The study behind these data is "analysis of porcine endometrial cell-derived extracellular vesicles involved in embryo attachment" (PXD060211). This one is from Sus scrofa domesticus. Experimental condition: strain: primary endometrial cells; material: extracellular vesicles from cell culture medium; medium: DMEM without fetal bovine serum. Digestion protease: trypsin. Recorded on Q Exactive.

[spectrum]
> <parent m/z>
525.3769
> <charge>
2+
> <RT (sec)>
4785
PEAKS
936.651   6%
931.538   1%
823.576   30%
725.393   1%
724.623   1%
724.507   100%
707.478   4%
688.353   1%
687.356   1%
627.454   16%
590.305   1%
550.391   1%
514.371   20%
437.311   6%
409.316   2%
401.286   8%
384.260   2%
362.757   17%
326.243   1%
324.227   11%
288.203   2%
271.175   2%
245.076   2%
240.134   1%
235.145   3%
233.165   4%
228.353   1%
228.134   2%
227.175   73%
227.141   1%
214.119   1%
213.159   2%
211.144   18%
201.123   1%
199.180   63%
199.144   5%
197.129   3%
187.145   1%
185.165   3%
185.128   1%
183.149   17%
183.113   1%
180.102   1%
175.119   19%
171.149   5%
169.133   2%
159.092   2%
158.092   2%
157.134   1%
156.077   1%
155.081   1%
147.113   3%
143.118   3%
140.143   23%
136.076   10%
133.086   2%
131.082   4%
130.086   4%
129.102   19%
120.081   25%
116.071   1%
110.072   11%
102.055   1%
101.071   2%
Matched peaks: {"175.119": "y1", "288.203": "y2", "401.286": "y3", "514.371": "y4", "627.454": "y5", "724.507": "y6", "362.757": "y6^2", "823.576": "y7", "936.651": "y8", "227.175": "b2", "326.243": "b3", "158.092": "y1-NH3", "271.175": "y2-NH3", "384.260": "y3-NH3", "707.478": "y6-NH3", "199.180": "a2", "169.133": "int. VP-CO", "183.149": "int. PL-CO", "185.165": "int. LV-CO", "197.129": "int. VP", "211.144": "int. PL", "213.159": "int. LV", "324.227": "int. PLI", "437.311": "int. PLIL"}
Potential peptides:
  ILVPLILLR (prob. 0.99)
Modifications: none; Elemental formula: C52H96N12O10; Matched intensity: 73%; Backbone bonds with an ion: 8 of 8; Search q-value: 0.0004; Neutral mass: 1048.739 Da; Order not fixed by the main ion series: none